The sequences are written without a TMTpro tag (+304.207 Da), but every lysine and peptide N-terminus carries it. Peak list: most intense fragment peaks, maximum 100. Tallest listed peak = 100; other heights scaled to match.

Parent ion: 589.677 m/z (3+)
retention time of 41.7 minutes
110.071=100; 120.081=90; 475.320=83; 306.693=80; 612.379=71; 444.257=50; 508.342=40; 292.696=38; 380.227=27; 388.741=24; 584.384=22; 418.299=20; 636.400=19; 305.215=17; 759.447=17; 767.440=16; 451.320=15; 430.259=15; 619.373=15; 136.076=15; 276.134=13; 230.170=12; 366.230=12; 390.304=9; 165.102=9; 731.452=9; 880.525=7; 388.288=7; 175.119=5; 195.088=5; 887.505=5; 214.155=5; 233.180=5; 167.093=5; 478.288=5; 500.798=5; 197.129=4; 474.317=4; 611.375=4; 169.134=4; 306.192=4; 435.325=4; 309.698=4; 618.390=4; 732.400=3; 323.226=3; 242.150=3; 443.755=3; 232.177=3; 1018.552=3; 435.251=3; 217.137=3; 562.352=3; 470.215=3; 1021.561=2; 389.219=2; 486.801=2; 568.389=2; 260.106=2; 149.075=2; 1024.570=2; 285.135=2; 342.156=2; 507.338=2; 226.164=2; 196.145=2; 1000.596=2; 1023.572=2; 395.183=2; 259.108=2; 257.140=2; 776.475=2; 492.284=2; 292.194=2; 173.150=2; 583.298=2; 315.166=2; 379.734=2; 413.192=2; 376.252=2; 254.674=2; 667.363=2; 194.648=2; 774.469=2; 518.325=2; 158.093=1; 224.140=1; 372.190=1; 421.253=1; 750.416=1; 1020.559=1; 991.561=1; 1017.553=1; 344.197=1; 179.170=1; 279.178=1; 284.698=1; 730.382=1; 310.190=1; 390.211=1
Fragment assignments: immonium H 110.07 | immonium F 120.08 | int(GH-28) 167.09 | int(GH) 195.09 | int(QL-28) 214.16 | y1(2+) 226.16 | int(QL) 242.15 | y2(2+) 254.67 | int(HF-28) 257.14 | int(MQ) 260.11 | int(FQ) 276.13 | int(HF) 285.14 | whole tag 305.22 | b3(2+) 306.69 | y3-17(2+) 310.19 | int(GHF) 342.16 | b4(2+) 380.23 | int(FQL) 389.22 | a1 390.30 | int(HFQ) 413.19 | b1 418.30 | b5-18(2+) 435.25 | b5(2+) 444.26 | y1 451.32 | int(GHFQ) 470.22 | b2 475.32 | b6-17(2+) 492.28 | b6(2+) 500.80 | y2 508.34 | a3 584.38 | b3 612.38 | y3-18 618.39 | y3-17 619.37 | y3 636.40 | a4 731.45 | y4-17 750.42 | b4 759.45 | y4 767.44 | y5 880.53 | b5 887.51 | y6-17 991.56 | b6 1000.60
Proposed sequence: IGHFQLMQGK (confident)
Chemical formula: C68[13C]14H133N17[15N]4O19S; Explained intensity: 75%; Bonds covered: 9 of 9; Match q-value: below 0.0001; Protein match: Isovaleryl-CoA dehydrogenase, mitochondrial (IVD, P26440); Organism: Homo sapiens; Precursor neutral mass: 1766.009 Da; Residues whose order the peaks leave open: none

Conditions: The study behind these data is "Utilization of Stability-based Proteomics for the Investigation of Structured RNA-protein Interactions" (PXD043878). Derived from Homo sapiens. Sample details: strain: LNCaP; material: nuclear lysate. Proteins were proteolysed with trypsin. Spectra from Orbitrap Exploris 480, fragmentation method HCD.